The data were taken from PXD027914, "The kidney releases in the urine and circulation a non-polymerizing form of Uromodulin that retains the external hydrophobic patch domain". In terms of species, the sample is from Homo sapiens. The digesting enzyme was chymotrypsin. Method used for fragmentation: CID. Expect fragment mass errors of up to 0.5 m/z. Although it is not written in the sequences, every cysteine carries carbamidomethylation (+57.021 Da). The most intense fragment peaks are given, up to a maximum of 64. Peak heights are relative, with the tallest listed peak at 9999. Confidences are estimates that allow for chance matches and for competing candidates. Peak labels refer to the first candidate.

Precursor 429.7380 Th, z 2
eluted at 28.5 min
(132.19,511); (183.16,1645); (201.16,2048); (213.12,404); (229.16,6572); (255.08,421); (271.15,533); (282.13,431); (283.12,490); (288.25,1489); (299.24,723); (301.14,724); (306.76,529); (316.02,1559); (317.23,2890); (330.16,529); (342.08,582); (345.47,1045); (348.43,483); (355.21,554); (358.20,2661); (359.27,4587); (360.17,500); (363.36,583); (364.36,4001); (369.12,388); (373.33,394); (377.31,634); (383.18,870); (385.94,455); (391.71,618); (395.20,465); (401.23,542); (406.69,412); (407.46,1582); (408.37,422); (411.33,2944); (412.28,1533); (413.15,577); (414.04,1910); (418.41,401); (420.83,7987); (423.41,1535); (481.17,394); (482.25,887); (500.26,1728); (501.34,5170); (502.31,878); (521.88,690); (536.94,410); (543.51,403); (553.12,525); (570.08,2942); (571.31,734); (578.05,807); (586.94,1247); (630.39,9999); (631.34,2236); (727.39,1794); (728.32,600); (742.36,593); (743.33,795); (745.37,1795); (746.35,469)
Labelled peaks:
132.19  y1 +L
288.25  y2 +R
359.27  y3 +A
501.34  y5 +AA
630.39  y6 +E
745.37  y7 +D
229.16  b2 +LD
358.20  b3 +E
500.26  b5 +AA
571.31  b6 +A
727.39  b7 +R
482.25  b5-18
201.16  a2
330.16  a3
401.23  a4
364.36  b7^2 or y7-18^2
420.83  precursor-18^2
360.17  y3+i
502.31  y5+i
631.34  y6+i
746.35  y7+i
Likeliest peptide: LDEAAARL
Match confidence: 0.99
Modifications: none
Chemical formula: C36H63N11O13
Theoretical neutral mass: 857.4607 Da
Error: +0.9 ppm
Intensity explained: 60%
Bonds covered: 6 of 7
Source protein: 6-phosphogluconolactonase (PGLS, O95336)
Protein's organism: Homo sapiens